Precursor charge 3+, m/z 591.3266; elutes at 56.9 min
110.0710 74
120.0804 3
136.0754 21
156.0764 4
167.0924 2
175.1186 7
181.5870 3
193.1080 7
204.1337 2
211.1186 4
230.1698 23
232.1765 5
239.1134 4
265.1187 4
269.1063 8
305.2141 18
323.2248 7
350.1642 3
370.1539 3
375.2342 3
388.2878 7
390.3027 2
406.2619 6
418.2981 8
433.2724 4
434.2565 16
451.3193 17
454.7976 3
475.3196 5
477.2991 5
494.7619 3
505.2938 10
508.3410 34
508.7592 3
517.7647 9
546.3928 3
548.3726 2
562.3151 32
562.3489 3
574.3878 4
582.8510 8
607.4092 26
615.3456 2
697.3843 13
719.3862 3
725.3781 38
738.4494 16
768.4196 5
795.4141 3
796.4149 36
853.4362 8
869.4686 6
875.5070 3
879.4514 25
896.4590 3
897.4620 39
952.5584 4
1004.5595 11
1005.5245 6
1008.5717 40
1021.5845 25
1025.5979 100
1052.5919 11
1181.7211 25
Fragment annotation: y1 = 451.3193; y2 = 508.3410; y3 = 607.4092; y4 = 738.4494; y5 = 875.5070; b1 = 434.2565; b2 = 505.2938; b3 = 562.3151; b4 = 725.3781; b5 = 796.4149; b6 = 897.4620; b7(2+) = 517.7647; b6-H2O = 879.4514; b7-H2O(2+) = 508.7592; a1 = 406.2619; a2 = 477.2991; a4 = 697.3843; a5 = 768.4196; a6 = 869.4686; TH-CO internal = 211.1186; TH internal = 239.1134; HM internal = 269.1063; THM internal = 370.1539; immonium H = 110.0710; immonium Y = 136.0754; intact tag = 305.2141
Top hit: [+304.2071]-EAGYATHMVGK[+304.2071] [high]
Mods: a TMTpro tag on the N-terminus and a TMTpro tag on K11; Chemical formula: C66[13C]14H128N16[15N]4O22S; Matched intensity: 56%; Bond coverage: 10 of 10; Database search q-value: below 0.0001; Organism: Mus musculus; Neutral mass: 1770.958 Da

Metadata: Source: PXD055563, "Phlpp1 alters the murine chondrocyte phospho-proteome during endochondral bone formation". Taxonomy: Mus musculus. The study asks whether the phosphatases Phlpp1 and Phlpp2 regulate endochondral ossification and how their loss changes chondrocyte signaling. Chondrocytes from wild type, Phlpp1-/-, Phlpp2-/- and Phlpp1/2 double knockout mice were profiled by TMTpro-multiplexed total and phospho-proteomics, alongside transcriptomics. Experimental condition: material: chondrocytes; extract: total protein (unenriched); fraction: 05. The peptides come from proteins digested with trypsin. Measurements were performed with Orbitrap Fusion Lumos as the instrument.